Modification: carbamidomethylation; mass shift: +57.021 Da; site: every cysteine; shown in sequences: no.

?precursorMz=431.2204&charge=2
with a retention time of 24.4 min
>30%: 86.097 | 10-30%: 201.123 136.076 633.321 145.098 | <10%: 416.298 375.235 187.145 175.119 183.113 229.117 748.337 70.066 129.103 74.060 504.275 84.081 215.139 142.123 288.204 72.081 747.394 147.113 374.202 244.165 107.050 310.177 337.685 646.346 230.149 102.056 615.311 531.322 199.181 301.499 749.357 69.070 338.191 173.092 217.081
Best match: LDEESLR
Confidence in the match: 0.99
Next best: none
Mods: none; Precursor mass error: +2.7 ppm; Bonds covered: 6 of 6; Order taken from the database: none
Fragment annotation:
86.097 imm(L/I)
102.056 imm(E)
175.119 y1
201.123 a2
217.081 internal-ES
229.117 b2
288.204 y2
375.235 y3
504.275 y4
615.311 y5-H2O
633.321 y5
748.337 y6

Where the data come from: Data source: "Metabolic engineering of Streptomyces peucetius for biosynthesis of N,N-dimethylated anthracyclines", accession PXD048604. Sample source (organism): Streptomyces peucetius subsp. caesius. Proteolysis: trypsin. The mass spectrometer used was Q Exactive HF, with HCD as the fragmentation method.